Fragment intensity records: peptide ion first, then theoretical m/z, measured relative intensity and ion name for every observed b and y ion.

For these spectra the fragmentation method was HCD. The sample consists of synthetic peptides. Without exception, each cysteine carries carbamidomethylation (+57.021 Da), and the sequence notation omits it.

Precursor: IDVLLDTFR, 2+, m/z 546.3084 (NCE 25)
- 175.119 (1.9) = y(1)
- 229.118 (51.2) = b(2)
- 322.187 (2.8) = y(2)
- 326.177 (0.5) = y(5)++
- 328.187 (60.9) = b(3)
- 382.719 (1.4) = y(6)++
- 423.235 (10.8) = y(3)
- 432.253 (9.4) = y(7)++
- 441.271 (20.5) = b(4)
- 489.766 (0.3) = y(8)++
- 538.262 (48.8) = y(4)
- 554.355 (4.5) = b(5)
- 651.346 (100.0) = y(5)
- 669.382 (1.0) = b(6)
- 764.430 (72.9) = y(6)
- 770.429 (0.4) = b(7)
- 863.499 (48.9) = y(7)
- 917.498 (0.1) = b(8)
- 978.525 (31.5) = y(8)

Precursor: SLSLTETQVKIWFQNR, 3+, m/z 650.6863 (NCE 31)
- 175.119 (17.1) = y(1)
- 201.123 (67.0) = b(2)
- 288.155 (16.7) = b(3)
- 417.220 (8.2) = y(3)
- 564.289 (18.6) = y(4)
- 660.365 (16.9) = y(10)++
- 724.886 (18.9) = y(11)++
- 750.368 (26.8) = y(5)
- 767.419 (7.1) = b(13)++
- 775.410 (45.0) = y(12)++
- 831.448 (7.3) = b(14)++
- 831.952 (21.3) = y(13)++
- 863.452 (19.8) = y(6)
- 875.468 (100.0) = y(14)++
- 991.547 (16.5) = y(7)

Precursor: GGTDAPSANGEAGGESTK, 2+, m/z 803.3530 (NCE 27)
- 147.113 (1.9) = y(1)
- 248.160 (4.1) = y(2)
- 331.125 (6.6) = b(4)
- 335.193 (10.0) = y(3)
- 402.162 (66.9) = b(5)
- 521.257 (6.8) = y(5)
- 578.278 (14.2) = y(6)
- 586.247 (8.4) = b(7)
- 602.776 (82.3) = y(13)++
- 649.315 (15.7) = y(7)
- 657.284 (11.0) = b(8)
- 771.327 (8.3) = b(9)
- 778.358 (3.6) = y(8)
- 835.379 (24.1) = y(9)
- 949.422 (30.0) = y(10)
- 957.391 (6.3) = b(11)
- 1020.459 (17.2) = y(11)
- 1028.428 (4.5) = b(12)
- 1107.491 (12.5) = y(12)
- 1204.544 (100.0) = y(13)

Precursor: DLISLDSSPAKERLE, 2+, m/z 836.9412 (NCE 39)
- 148.060 (2.1) = y(1)
- 229.118 (100.0) = b(2)
- 261.145 (1.7) = y(2)
- 342.202 (21.4) = b(3)
- 417.246 (22.6) = y(3)
- 421.740 (14.7) = y(7)++
- 429.234 (16.6) = b(4)
- 465.256 (4.6) = y(8)++
- 508.772 (5.5) = y(9)++
- 546.288 (13.4) = y(4)
- 566.286 (7.0) = y(10)++
- 622.828 (3.0) = y(11)++
- 657.345 (5.4) = b(6)
- 666.344 (5.9) = y(12)++
- 674.383 (11.1) = y(5)
- 722.886 (2.4) = y(13)++
- 745.420 (9.1) = y(6)
- 842.473 (69.7) = y(7)
- 929.505 (24.7) = y(8)
- 1016.537 (69.2) = y(9)
- 1131.564 (49.3) = y(10)
- 1244.648 (17.4) = y(11)
- 1331.680 (35.3) = y(12)
- 1444.764 (3.3) = y(13)

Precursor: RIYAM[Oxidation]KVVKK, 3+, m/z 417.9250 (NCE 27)
- 147.113 (86.8) = y(1)
- 270.192 (30.7) = b(2)
- 374.276 (35.7) = y(3)
- 439.749 (27.2) = b(7)++
- 473.345 (71.8) = y(4)
- 504.293 (100.0) = b(4)
- 553.331 (53.7) = b(9)++
- 651.328 (64.2) = b(5)

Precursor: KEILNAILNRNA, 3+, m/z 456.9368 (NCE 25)
- 204.098 (0.6) = y(2)
- 294.167 (9.9) = y(5)++
- 299.682 (4.8) = b(5)++
- 335.200 (10.3) = b(6)++
- 350.709 (3.9) = y(6)++
- 360.199 (2.2) = y(3)
- 371.229 (3.3) = b(3)
- 386.227 (0.8) = y(7)++
- 391.742 (2.4) = b(7)++
- 474.242 (33.5) = y(4)
- 484.313 (3.6) = b(4)
- 583.356 (1.2) = b(10)++
- 587.326 (100.0) = y(5)
- 598.356 (13.6) = b(5)
- 669.393 (61.7) = b(6)
- 700.410 (8.1) = y(6)
- 771.447 (1.7) = y(7)
- 782.477 (14.1) = b(7)

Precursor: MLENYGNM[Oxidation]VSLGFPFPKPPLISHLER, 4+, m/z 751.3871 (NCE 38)
- 175.119 (32.7) = y(1)
- 245.132 (38.0) = b(2)
- 304.162 (2.9) = y(2)
- 321.172 (2.2) = y(5)++
- 374.174 (7.2) = b(3)
- 417.246 (7.0) = y(3)
- 482.782 (18.4) = y(8)++
- 488.217 (4.7) = b(4)
- 531.309 (100.0) = y(9)++
- 554.305 (9.5) = y(4)
- 595.356 (2.5) = y(10)++
- 641.337 (15.4) = y(5)
- 643.883 (6.5) = y(11)++
- 651.281 (6.4) = b(5)
- 754.421 (11.9) = y(6)
- 765.943 (6.9) = y(13)++
- 822.345 (4.2) = b(7)
- 867.505 (5.0) = y(7)
- 867.988 (4.4) = y(15)++
- 924.530 (2.5) = y(16)++
- 964.557 (19.9) = y(8)
- 968.046 (5.2) = y(17)++
- 1061.610 (80.0) = y(9)
- 1189.705 (8.1) = y(10)
- 1286.758 (27.9) = y(11)
- 1433.826 (6.8) = y(12)
- 1530.879 (9.8) = y(13)

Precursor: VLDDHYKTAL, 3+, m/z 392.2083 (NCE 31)
- 132.102 (100.0) = y(1)
- 203.139 (59.7) = y(2)
- 366.706 (53.3) = y(6)++
- 424.219 (20.8) = y(7)++
- 432.282 (34.1) = y(4)
- 481.733 (57.1) = y(8)++
- 538.275 (28.9) = y(9)++
- 595.345 (28.8) = y(5)
- 962.458 (29.5) = y(8)